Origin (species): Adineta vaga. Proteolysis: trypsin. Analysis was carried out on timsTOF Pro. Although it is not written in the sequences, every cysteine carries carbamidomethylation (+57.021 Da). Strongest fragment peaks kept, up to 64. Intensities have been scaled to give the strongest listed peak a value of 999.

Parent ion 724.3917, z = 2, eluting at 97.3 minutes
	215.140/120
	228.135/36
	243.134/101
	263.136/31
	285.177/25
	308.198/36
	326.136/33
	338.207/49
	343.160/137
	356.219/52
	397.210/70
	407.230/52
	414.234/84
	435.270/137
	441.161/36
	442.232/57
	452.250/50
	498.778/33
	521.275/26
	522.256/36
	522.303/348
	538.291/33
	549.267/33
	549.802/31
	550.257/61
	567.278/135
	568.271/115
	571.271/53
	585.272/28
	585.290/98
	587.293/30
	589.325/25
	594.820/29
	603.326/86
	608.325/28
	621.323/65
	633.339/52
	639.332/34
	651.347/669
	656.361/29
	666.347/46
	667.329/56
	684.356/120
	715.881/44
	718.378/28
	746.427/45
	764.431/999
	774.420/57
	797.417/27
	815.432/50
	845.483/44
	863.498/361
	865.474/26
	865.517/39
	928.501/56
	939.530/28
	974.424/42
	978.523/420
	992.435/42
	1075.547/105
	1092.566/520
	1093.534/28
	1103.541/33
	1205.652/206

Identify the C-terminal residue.
Arginine (R)

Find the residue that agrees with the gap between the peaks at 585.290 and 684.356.
Delta = 99.066; match: valine (V) (residue mass 99.068).

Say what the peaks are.
| m/z | ion |
|---|---|
| 435.270 | y3 |
| 522.303 | y4 |
| 651.347 | y5 |
| 764.431 | y6 |
| 863.498 | y7 |
| 978.523 | y8 |
| 1092.566 | y9 |
| 1205.652 | y10 |
| 603.326 | y10^2 |
| 243.134 | b2 |
| 356.219 | b3 |
| 585.290 | b5 |
| 684.356 | b6 |
| 633.339 | y5-H2O |
| 746.427 | y6-H2O |
| 845.483 | y7-H2O |
| 1075.547 | y9-NH3 |
| 594.820 | y10-NH3^2 |
| 338.207 | b3-H2O |
| 452.250 | b4-H2O |
| 567.278 | b5-H2O |
| 666.347 | b6-H2O |
| 667.329 | b6-NH3 |
| 215.140 | a2 |
| 656.361 | a6 |
| 715.881 | parent-NH3^2 |
| 228.135 | int LN |
| 343.160 | int LND |
| 442.232 | int LNDV |

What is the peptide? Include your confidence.
  ELLNDVIQ[Deamidated]SFLR: 0.99

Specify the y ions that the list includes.
y3, y4, y5, y6, y7, y8, y9 and y10.

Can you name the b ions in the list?
b2, b3, b5 and b6.

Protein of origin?
Translation initiation factor eIF2B subunit delta (EDS130_LOCUS35849, A0A815KM23, Adineta ricciae), residues 397 to 408 (other genes whose proteins hold it: 1).

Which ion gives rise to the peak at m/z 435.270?
m/z 435.270, ion y3, the last 3 residues (FLR), charge 1+.